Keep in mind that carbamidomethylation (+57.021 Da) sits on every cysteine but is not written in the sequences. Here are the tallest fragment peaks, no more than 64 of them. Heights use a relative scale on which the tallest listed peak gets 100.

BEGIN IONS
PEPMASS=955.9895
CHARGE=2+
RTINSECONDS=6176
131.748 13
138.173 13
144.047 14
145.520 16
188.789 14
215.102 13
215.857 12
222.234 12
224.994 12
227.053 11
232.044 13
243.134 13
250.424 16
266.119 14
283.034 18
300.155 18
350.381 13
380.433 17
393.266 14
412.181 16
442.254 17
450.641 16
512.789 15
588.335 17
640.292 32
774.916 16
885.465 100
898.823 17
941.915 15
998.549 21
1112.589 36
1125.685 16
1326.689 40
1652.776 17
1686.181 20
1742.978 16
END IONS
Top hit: LEGADVDVNLPEANIDVK (confidence 0.90)
Theoretical neutral mass: 1909.9633 Da; Intensity explained: 42%; Cleavages seen: 7 of 17; Protein match: AHNAK nucleoprotein (AHNAK, A0A671VWS5); Position in protein: 1235-1252; Taxon: Sparus aurata; Precursor neutral mass: 1909.964 Da
Peak annotations: y5 = 588.335; y8 = 885.465; y9 = 998.549; y10 = 1112.589; y12 = 1326.689; b2 = 243.134; b3 = 300.155; internal PEAN = 412.181; internal PEANID = 640.292

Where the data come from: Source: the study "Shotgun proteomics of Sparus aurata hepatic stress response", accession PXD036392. Biological source: Sparus aurata. Sample conditions: material: liver; trial: overcrowding; time: 54 days. Enzymatic digestion was performed using trypsin. Spectrometer: Q Exactive.